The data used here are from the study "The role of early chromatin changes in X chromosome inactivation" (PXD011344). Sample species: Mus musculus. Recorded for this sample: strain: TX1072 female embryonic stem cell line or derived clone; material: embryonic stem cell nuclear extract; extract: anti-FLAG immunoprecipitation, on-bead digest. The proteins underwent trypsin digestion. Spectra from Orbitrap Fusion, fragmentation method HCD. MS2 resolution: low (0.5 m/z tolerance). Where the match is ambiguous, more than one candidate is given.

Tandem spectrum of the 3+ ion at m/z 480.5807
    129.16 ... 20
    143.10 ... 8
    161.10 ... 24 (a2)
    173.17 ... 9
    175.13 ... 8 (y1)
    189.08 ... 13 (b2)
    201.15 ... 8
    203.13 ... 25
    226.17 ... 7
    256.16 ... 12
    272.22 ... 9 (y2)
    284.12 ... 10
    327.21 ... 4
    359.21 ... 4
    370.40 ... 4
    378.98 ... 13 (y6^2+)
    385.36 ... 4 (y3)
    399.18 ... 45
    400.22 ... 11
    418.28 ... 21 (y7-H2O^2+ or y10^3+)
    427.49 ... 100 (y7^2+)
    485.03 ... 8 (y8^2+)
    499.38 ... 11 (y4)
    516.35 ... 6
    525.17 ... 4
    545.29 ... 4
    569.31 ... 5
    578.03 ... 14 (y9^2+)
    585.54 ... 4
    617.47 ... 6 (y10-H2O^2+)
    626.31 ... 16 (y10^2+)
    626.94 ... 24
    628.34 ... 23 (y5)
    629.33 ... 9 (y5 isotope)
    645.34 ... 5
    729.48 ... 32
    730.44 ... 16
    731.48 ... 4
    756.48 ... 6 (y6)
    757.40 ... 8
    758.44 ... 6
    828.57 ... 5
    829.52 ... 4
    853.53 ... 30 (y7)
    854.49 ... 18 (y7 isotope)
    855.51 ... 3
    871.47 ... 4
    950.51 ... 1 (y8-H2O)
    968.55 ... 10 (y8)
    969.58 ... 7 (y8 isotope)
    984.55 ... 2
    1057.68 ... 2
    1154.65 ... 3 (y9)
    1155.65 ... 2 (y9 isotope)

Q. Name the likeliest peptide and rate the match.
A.
1. TSPWDPKENLPR, 99%

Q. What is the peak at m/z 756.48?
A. Peak m/z 756.48 -> y6: the last 6 residues (KENLPR), charge 1+.